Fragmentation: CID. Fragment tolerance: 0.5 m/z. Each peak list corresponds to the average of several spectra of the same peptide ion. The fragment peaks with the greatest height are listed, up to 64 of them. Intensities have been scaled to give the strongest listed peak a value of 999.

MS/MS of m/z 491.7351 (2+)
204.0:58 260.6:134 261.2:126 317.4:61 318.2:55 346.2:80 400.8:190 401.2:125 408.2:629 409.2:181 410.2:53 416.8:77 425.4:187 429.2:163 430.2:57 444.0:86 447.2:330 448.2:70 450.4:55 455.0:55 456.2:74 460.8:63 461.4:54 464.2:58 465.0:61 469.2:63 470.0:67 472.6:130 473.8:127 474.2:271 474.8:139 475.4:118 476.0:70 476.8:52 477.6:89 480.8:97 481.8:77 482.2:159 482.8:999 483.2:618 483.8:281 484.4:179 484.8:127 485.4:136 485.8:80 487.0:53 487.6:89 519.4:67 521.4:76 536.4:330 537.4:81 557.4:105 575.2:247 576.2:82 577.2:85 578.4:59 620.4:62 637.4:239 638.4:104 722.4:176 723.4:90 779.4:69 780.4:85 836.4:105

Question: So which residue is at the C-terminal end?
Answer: Lysine [K].

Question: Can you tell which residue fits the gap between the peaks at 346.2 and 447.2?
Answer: Gap of 101.0 observed, consistent with residue mass 101.0 for threonine (T).

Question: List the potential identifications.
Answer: Q[-17.0265]AYTQFGGK (0.99)

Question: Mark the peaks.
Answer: 261.2 (y3+) | 408.2 (y4+) | 536.4 (y5+) | 637.4 (y6+) | 400.8 (y7++) | 346.2 (b3+) | 447.2 (b4+) | 575.2 (b5+) | 722.4 (b6+) | 779.4 (b7+) | 836.4 (b8+) | 620.4 (y6-NH3+) | 429.2 (b4-H2O+) | 482.8 (p-H2O++) | 409.2 (y4+ 13C) | 448.2 (b4+ 13C) | 537.4 (y5+ 13C) | 576.2 (b5+ 13C) | 638.4 (y6+ 13C) | 723.4 (b6+ 13C)

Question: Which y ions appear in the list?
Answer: y3, y4, y5, y6 and y7.